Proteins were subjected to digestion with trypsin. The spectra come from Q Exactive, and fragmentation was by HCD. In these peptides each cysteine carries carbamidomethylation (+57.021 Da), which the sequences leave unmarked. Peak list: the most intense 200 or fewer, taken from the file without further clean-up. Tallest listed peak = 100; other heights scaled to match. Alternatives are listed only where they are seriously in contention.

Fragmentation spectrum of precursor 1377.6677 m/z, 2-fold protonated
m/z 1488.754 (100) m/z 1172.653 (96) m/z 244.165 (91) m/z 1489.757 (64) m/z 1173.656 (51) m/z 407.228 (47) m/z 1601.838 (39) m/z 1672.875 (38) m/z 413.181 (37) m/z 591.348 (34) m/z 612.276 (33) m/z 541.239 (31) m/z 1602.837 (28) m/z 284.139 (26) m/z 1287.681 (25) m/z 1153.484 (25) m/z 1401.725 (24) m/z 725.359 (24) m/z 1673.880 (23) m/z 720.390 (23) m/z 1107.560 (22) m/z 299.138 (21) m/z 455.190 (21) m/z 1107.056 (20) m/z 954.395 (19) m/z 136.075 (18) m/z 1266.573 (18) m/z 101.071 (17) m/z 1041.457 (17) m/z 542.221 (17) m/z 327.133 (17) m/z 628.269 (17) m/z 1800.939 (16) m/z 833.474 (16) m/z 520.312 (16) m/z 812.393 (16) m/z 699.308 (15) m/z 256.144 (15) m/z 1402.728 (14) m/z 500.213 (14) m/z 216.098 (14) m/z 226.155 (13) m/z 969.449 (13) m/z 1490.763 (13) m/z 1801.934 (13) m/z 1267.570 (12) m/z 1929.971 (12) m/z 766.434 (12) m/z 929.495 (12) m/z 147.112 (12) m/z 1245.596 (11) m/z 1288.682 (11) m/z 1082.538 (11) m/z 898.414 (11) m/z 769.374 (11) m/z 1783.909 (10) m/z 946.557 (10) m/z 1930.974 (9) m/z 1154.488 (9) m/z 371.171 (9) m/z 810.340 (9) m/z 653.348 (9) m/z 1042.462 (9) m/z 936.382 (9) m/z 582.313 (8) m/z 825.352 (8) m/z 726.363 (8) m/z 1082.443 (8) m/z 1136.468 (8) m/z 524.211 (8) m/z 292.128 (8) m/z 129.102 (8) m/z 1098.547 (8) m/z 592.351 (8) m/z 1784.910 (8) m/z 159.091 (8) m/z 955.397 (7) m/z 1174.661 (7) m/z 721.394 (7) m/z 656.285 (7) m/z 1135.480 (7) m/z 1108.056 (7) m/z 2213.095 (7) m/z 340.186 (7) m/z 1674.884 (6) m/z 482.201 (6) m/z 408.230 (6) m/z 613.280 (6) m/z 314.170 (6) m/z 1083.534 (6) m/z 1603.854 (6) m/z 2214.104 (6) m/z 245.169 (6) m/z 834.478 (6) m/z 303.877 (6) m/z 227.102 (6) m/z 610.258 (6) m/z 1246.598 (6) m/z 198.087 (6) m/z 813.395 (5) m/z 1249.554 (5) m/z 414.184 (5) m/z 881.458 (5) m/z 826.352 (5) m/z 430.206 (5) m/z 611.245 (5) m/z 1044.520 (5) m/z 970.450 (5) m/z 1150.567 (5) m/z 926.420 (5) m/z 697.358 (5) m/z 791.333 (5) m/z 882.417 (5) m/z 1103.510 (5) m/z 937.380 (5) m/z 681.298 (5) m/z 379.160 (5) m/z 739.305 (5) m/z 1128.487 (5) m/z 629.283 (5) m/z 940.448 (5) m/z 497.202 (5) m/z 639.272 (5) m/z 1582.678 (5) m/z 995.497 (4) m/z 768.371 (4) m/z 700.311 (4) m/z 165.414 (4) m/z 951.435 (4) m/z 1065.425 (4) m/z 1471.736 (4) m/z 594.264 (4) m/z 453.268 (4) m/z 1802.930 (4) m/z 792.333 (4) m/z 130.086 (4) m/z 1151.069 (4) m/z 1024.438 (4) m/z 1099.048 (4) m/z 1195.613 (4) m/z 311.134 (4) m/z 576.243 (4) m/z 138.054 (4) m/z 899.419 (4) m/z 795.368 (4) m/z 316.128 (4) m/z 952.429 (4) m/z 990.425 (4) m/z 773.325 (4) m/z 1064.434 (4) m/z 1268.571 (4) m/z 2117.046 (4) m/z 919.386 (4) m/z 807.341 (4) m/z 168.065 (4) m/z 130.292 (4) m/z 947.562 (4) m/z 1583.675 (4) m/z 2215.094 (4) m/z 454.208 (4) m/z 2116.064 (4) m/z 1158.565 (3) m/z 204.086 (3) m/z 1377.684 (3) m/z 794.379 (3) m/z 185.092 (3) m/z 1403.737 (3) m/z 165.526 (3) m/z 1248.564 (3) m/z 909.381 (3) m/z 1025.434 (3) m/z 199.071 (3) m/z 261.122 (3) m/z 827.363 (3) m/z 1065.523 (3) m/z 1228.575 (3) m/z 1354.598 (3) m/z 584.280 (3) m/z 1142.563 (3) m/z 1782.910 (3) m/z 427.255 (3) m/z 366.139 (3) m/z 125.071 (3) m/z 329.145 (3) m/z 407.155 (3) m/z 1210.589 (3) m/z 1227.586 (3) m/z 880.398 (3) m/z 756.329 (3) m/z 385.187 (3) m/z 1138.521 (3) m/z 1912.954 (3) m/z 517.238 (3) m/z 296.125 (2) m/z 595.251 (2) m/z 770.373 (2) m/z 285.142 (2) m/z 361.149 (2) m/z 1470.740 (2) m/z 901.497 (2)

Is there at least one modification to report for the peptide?
None.

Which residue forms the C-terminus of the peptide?
The residue is lysine (K).

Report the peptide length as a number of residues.
23 amino acid residues.

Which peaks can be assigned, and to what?
* 147.11 = y1+ +K
* 244.17 = y2+ +P
* 407.23 = y3+ +Y
* 520.31 = y4+ +L
* 591.35 = y5+ +A
* 720.39 = y6+ +E
* 833.47 = y7+ +L
* 946.56 = y8+ +L
* 1172.65 = y10+ +PE
* 1287.68 = y11+ +D
* 1401.73 = y12+ +N
* 1488.75 = y13+ +S
* 1601.84 = y14+ +I
* 1672.88 = y15+ +A
* 1800.94 = y16+ +Q
* 1929.97 = y17+ +E
* 2116.06 = y18+ +W
* 2213.10 = y19+ +P
* 1107.06 = y19++
* 1150.57 = y20++ +S
* 327.13 = b2+ +YY
* 455.19 = b3+ +Q
* 542.22 = b4+ +S
* 639.27 = b5+ +P
* 825.35 = b6+ +W
* 954.40 = b7+ +E
* 1153.48 = b9+ +QA
* 1266.57 = b10+ +I
* 1582.68 = b13+ +SND
* 129.10 = y1-H2O+
* 130.09 = y1-NH3+
* 226.16 = y2-H2O+
* 1470.74 = y13-H2O+
* 1471.74 = y13-NH3+
* 1782.91 = y16-H2O+
* 1783.91 = y16-NH3+
* 1912.95 = y17-NH3+
* 1098.55 = y19-NH3++
* 524.21 = b4-H2O+
* 807.34 = b6-H2O+
* 936.38 = b7-H2O+
* 1064.43 = b8-H2O+
* 1065.43 = b8-NH3+
* 1135.48 = b9-H2O+
* 1136.47 = b9-NH3+
* 1248.56 = b10-H2O+
* 1249.55 = b10-NH3+
* 299.14 = a2+
* 185.09 = int(SP)
* 198.09 = int(QS-H2O)
* 216.10 = int(QS)
* 227.10 = int(PE)
* 256.14 = int(PW-CO)
* 261.12 = int(YP)
* 284.14 = int(PW)
* 292.13 = int(YQ)
* 311.13 = int(EQA-H2O)
* 314.17 = int(LEA)
* 316.13 = int(WE)
* 329.15 = int(EQA)
* 340.19 = int(PEL)
* 361.15 = int(YQS-H2O)
* 371.17 = int(SPW)
* 379.16 = int(YQS)
* 413.18 = int(PWE)
* 427.26 = int(LLEA)
* 453.27 = int(PELL)
* 500.21 = int(SPWE)
* 541.24 = int(PWEQ)
* 582.31 = int(PELLE)
* 612.28 = int(PWEQA)
* 653.35 = int(PELLEA)
* 725.36 = int(PWEQAI)
* 101.07 = Q immonium
* 136.08 = Y immonium
* 159.09 = W immonium
* 245.17 = y2+ isotope
* 285.14 = int(PW) isotope
* 408.23 = y3+ isotope
* 414.18 = int(PWE) isotope
* 592.35 = y5+ isotope
* 613.28 = int(PWEQA) isotope
* 721.39 = y6+ isotope
* 726.36 = int(PWEQAI) isotope
* 826.35 = b6+ isotope
* 834.48 = y7+ isotope
* 937.38 = b7-H2O+ isotope
* 947.56 = y8+ isotope
* 955.40 = b7+ isotope
* 1099.05 = y19-NH3++ isotope
* 1107.56 = y19++ isotope
* 1108.06 = y19++ 2nd isotope
* 1151.07 = y20++ isotope
* 1154.49 = b9+ isotope
* 1173.66 = y10+ isotope
* 1174.66 = y10+ 2nd isotope
* 1267.57 = b10+ isotope
* 1268.57 = b10+ 2nd isotope
* 1288.68 = y11+ isotope
* 1402.73 = y12+ isotope
* 1403.74 = y12+ 2nd isotope
* 1489.76 = y13+ isotope
* 1490.76 = y13+ 2nd isotope
* 1583.68 = b13+ isotope
* 1602.84 = y14+ isotope
* 1603.85 = y14+ 2nd isotope
* 1673.88 = y15+ isotope
* 1674.88 = y15+ 2nd isotope
* 1784.91 = y16-NH3+ isotope
* 1801.93 = y16+ isotope
* 1802.93 = y16+ 2nd isotope
* 1930.97 = y17+ isotope
* 2214.10 = y19+ isotope
* 2215.09 = y19+ 2nd isotope

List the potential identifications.
1. YYQSPWEQAISNDPELLEALYPK | 99%

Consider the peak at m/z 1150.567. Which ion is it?
m/z 1150.567 is y20++: the last 20 residues (SPWEQAISNDPELLEALYPK), charge 2+.